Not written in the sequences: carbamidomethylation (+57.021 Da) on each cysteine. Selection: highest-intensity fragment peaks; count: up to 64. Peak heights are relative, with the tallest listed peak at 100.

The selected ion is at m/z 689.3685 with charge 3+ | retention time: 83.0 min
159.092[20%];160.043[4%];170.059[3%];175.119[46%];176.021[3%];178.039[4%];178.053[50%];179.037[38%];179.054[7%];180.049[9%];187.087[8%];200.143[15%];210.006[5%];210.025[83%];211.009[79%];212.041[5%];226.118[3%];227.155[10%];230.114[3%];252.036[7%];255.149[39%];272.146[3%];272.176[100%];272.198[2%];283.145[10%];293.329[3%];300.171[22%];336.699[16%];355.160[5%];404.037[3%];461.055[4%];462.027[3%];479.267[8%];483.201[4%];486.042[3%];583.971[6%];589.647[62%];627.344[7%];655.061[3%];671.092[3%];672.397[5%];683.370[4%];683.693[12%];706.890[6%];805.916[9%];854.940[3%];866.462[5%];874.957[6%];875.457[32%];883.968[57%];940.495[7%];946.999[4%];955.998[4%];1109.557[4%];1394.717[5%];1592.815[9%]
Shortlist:
  WLPQEGRIEGVEGGVQRR: strong
Elemental formula: C89H144N30O27 | Calculated mass: 2065.0817 Da | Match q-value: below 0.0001 | Protein: Uncharacterized protein (LtaPh_0501300, A0A640K9F6) | Location: 266-283 | Organism: Leishmania tarentolae | Neutral mass: 2065.084 Da | Order taken from the database: P3-E5, G6-E9, G10-E12, G13-R17
Matched peaks: 159.092 -> imm. W | 175.119 -> y1 | 272.176 -> a2 | 300.171 -> b2 | 336.699 -> y6 2+ | 355.160 -> int PQE | 479.267 -> y9 2+ | 589.647 -> y16 3+ | 627.344 -> y17 3+ | 672.397 -> y6 | 683.370 -> precursor-H2O 3+ | 683.693 -> precursor-NH3 3+ | 706.890 -> y13 2+ | 874.957 -> y16-H2O 2+ | 875.457 -> y16-NH3 2+ | 883.968 -> y16 2+ | 1394.717 -> b12

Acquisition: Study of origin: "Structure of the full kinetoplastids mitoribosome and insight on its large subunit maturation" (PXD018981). Organisms in this study: Leishmania tarentolae and Trypanosoma cruzi cruzi. Proteolytic enzyme: trypsin. Spectra from Q Exactive, fragmentation method HCD.